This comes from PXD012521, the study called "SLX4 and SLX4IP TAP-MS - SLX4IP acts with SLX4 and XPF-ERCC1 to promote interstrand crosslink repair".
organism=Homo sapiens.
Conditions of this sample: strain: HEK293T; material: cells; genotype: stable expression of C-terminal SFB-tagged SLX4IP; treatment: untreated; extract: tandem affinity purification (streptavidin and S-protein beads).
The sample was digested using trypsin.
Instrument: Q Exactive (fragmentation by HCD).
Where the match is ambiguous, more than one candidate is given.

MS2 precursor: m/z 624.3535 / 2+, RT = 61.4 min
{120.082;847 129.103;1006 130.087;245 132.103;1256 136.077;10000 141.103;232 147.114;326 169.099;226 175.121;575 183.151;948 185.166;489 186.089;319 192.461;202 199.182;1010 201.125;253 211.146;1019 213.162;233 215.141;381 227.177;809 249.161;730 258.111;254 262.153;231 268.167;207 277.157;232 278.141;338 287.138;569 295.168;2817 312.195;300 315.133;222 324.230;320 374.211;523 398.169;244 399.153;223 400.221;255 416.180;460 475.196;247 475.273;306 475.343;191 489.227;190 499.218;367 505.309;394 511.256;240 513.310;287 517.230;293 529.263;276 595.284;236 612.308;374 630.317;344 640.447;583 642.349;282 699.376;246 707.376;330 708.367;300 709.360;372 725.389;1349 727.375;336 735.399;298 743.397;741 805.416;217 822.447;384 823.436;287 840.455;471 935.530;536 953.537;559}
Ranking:
  LLTGQETPLYI, probability 0.99
Modifications: none
Elemental formula: C58H94N12O18
Calculated monoisotopic mass: 1246.6809 Da
Precursor error: +9.2 ppm
Protein: Amyloid-beta A4 precursor protein-binding family A member 2 (APBA2, Q99767)
Position in protein: 739-749
Species: Homo sapiens
Measured neutral mass: 1246.692 Da
Order not fixed by the main ion series: T3-Q5
Fragment assignments:
136.077  immonium Y
295.168  y2+
725.389  b7-H2O+
132.103  y1+
211.146  int. PL
199.182  a2+
183.151  int. PL-CO
227.177  b2+
743.397  b7+
287.138  int. TGQ
953.537  b9+
935.530  b9-H2O+
374.211  int. PLY
840.455  b8+
416.180  int. TGQE
505.309  y4+
822.447  b8-H2O+
215.141  int. LT
186.089  int. GQ
312.195  int. TPL
735.399  y6+
513.310  b5+
823.436  b8-NH3+
642.349  b6+
400.221  int. LTGQ
258.111  int. QE
277.157  y2-H2O+
315.133  int. GQE